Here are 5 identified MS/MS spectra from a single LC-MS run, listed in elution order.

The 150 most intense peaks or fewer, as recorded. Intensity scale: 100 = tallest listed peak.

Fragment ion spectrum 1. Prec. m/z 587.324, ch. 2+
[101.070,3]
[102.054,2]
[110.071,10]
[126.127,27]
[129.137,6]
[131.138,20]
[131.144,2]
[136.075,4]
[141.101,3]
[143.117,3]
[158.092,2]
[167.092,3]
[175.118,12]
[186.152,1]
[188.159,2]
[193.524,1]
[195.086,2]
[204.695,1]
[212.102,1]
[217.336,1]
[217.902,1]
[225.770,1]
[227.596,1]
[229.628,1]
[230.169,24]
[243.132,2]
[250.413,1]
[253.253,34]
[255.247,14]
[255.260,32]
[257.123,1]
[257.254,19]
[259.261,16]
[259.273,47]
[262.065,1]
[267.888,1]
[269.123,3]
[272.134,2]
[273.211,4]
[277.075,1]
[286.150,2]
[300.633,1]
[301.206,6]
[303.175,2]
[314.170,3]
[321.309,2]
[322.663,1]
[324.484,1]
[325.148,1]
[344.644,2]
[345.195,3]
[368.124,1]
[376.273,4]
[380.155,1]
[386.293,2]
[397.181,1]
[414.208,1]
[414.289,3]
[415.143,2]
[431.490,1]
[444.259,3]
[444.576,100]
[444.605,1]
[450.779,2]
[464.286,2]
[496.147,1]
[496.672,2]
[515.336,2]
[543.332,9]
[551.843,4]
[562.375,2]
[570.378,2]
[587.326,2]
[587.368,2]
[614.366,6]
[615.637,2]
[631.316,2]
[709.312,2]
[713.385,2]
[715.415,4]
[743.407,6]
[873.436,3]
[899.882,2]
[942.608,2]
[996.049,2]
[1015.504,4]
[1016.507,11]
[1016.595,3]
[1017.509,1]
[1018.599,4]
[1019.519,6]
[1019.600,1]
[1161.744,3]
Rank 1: [+229.1629]-ALEAEQQR, 0.90
Elemental formula: C46[13C]4H85N14[15N]O17 | Theoretical neutral mass: 1172.6352 Da | Protein match: VWFA domain-containing protein (MGAL_10B006511, A0A8B6CSF4)
Interpreted peaks: 175.118 [y1] | 303.175 [y2] | 631.316 [y5] | 873.436 [y7] | 301.206 [b1] | 414.289 [b2] | 543.332 [b3] | 614.366 [b4] | 743.407 [b5] | 158.092 [y1-NH3] | 286.150 [y2-NH3] | 414.208 [y3-NH3] | 273.211 [a1] | 386.293 [a2] | 515.336 [a3] | 715.415 [a5] | 101.070 [immonium Q] | 102.054 [immonium E] | 230.169 [intact tag] | 126.127 [reporter ion] | 129.137 [reporter ion] | 131.138 [reporter ion] | 131.144 [reporter ion]

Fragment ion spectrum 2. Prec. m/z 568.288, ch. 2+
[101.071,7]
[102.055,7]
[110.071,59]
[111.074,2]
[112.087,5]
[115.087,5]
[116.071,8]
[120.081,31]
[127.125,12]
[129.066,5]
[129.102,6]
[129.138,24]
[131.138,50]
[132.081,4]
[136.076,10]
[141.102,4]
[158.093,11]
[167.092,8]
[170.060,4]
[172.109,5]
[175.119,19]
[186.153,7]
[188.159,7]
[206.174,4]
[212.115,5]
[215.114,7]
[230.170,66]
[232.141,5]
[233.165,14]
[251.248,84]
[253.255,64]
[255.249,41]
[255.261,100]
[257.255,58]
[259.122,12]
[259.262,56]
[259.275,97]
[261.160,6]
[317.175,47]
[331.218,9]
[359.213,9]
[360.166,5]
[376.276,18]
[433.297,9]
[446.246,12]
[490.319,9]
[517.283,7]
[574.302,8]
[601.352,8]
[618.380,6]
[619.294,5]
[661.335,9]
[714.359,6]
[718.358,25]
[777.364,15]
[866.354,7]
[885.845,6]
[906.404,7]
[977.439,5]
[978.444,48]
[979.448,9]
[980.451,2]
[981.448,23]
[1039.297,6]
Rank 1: [+229.1629]-EASGSGWGR, 0.90
Elemental formula: C45[13C]4H75N14[15N]O16 | Theoretical neutral mass: 1134.5621 Da | Protein match: TROVE domain-containing protein (MGAL_10B085331, A0A8B6HP81)
Interpreted peaks: 175.119 [y1] | 232.141 [y2] | 619.294 [y6] | 777.364 [y8] | 359.213 [b1] | 517.283 [b3] | 574.302 [b4] | 661.335 [b5] | 718.358 [b6] | 158.093 [y1-NH3] | 215.114 [y2-NH3] | 331.218 [a1] | 102.055 [immonium E] | 112.087 [immonium R-NH3] | 230.170 [intact tag] | 127.125 [reporter ion] | 129.138 [reporter ion] | 131.138 [reporter ion]

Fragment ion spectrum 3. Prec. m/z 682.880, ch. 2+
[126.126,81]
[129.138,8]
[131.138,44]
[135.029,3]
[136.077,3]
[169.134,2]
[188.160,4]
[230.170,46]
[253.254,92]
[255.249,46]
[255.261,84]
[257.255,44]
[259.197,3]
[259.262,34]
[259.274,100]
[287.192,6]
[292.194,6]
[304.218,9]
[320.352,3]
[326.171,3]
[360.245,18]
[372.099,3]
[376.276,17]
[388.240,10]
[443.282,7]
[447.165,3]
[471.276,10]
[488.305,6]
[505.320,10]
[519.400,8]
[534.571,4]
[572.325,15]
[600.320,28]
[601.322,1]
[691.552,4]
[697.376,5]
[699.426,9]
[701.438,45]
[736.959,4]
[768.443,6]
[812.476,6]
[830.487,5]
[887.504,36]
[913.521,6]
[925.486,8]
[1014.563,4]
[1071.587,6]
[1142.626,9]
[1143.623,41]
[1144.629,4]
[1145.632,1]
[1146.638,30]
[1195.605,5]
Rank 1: [+229.1629]-GTM[+15.9949]EPVEK[+229.1629], 0.90
Elemental formula: C53[13C]8H103N11[15N]2O19S | Theoretical neutral mass: 1363.7423 Da
Interpreted peaks: 376.276 [y1] | 505.320 [y2] | 701.438 [y4] | 830.487 [y5] | 287.192 [b1] | 388.240 [b2] | 812.476 [y5-H2O] | 913.521 [y6-CH4SO] | 1014.563 [y7-CH4SO] | 471.276 [b3-CH4SO] | 600.320 [b4-CH4SO] | 697.376 [b5-CH4SO] | 925.486 [b7-CH4SO] | 259.197 [a1] | 360.245 [a2] | 230.170 [intact tag] | 126.126 [reporter ion] | 129.138 [reporter ion] | 131.138 [reporter ion] | 601.322 [b4-CH4SO iso1]

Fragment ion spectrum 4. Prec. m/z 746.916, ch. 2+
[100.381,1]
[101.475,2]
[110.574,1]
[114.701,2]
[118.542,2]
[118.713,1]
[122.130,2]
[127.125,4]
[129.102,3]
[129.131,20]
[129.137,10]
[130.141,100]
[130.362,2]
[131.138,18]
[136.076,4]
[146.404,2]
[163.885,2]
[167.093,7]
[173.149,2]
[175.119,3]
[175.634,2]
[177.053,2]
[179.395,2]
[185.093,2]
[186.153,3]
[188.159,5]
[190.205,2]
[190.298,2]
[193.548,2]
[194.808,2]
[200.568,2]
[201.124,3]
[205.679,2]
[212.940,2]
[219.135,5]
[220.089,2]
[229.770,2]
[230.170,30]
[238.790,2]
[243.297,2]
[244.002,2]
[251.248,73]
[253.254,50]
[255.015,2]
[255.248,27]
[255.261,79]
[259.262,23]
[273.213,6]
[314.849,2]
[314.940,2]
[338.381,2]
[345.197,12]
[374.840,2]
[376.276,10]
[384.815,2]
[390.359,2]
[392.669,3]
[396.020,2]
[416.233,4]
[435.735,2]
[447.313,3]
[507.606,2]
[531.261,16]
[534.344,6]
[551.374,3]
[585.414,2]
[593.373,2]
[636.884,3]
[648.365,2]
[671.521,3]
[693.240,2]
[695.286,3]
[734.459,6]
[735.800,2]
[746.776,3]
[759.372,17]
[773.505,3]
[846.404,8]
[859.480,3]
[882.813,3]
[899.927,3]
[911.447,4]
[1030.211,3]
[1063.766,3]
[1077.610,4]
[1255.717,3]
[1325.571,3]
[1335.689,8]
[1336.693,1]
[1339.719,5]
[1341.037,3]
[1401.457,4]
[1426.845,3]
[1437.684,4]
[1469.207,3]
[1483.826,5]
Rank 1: [+229.1629]-DADLDSLSAK[+229.1629], 0.99
Elemental formula: C58[13C]8H111N13[15N]2O23 | Theoretical neutral mass: 1491.8186 Da | Protein match: Upstream activation factor subunit UAF30 (MGAL_10B078245, A0A8B6DH22)
Interpreted peaks: 376.276 [y1] | 447.313 [y2] | 534.344 [y3] | 734.459 [y5] | 345.197 [b1] | 416.233 [b2] | 531.261 [b3] | 759.372 [b5] | 846.404 [b6] | 230.170 [intact tag] | 127.125 [reporter ion] | 129.131 [reporter ion] | 129.137 [reporter ion] | 130.141 [reporter ion] | 131.138 [reporter ion]

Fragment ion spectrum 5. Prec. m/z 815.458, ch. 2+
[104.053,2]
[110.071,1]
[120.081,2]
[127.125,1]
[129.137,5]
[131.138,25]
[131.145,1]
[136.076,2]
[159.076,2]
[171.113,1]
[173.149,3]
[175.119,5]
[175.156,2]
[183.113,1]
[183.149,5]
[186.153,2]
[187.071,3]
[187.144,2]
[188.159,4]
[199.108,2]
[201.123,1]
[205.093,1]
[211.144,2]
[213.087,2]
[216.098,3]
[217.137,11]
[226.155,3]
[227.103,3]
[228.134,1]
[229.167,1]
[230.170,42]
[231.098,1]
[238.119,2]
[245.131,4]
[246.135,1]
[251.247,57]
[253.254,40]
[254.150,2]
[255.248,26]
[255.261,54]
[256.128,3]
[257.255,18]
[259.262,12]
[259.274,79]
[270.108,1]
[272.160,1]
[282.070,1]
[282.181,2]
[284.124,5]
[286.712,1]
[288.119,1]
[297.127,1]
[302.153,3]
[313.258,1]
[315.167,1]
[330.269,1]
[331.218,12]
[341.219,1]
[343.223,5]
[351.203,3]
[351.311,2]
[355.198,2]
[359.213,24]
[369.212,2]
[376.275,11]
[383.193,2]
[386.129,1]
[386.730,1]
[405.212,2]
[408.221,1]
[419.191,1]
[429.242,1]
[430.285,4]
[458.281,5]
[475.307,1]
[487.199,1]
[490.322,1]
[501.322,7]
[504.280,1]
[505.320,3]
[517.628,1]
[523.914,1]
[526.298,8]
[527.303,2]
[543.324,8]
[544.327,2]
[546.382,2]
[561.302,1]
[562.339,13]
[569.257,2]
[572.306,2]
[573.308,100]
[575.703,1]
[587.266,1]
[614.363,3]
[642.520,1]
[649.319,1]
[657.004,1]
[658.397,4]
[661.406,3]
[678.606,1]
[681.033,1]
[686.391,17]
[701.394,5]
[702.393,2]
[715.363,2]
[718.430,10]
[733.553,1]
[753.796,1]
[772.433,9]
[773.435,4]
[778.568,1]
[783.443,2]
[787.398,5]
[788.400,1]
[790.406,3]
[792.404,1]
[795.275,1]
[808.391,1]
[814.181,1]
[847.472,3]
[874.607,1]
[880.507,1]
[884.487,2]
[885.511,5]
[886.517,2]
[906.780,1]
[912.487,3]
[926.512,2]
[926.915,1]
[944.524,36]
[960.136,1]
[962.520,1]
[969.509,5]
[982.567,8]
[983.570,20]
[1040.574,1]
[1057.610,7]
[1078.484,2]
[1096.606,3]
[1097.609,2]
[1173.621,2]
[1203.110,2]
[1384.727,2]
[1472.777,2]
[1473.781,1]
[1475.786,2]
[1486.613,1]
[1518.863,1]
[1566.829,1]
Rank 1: [+229.1629]-EVDIPEGVGEK[+229.1629], 0.99
Elemental formula: C66[13C]8H122N14[15N]2O24 | Theoretical neutral mass: 1628.9027 Da | Protein match: Protein DEK (MGAL_10B037649, A0A8B6DCF7)
Interpreted peaks: 376.275 [y1] | 505.320 [y2] | 562.339 [y3] | 661.406 [y4] | 718.430 [y5] | 847.472 [y6] | 944.524 [y7] | 1057.610 [y8] | 359.213 [b1] | 458.281 [b2] | 573.308 [b3] | 686.391 [b4] | 783.443 [b5] | 912.487 [b6] | 969.509 [b7] | 544.327 [y3-H2O] | 351.203 [y5-NH3++] | 926.512 [y7-H2O] | 1040.574 [y8-NH3] | 331.218 [a1] | 430.285 [a2] | 658.397 [a4] | 884.487 [a6] | 284.124 [internal-PEG] | 383.193 [internal-PEGV] | 569.257 [internal-PEGVGE] | 230.170 [intact tag] | 127.125 [reporter ion] | 129.137 [reporter ion] | 131.138 [reporter ion] | 131.145 [reporter ion]

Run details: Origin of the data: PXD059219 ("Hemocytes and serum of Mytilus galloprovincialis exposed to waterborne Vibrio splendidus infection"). Sample: Mytilus galloprovincialis. Hemolymph pools centrifuged into hemocytes and serum; urea/thiourea/CHAPS lysis, acetone precipitation, TCEP/IAA, trypsin digestion; TMT-10plex labelling (5 control, 5 infected), high-pH reversed-phase fractionation into 8 fractions; nanoLC-MS/MS on LTQ-Orbitrap Elite. Sample details: run type: fraction series; material: hemocytes; tmt mix: 5 control and 5 Vibrio splendidus infected pools; fraction: high pH fraction 3. Enzyme: trypsin. Spectra from LTQ Orbitrap Elite.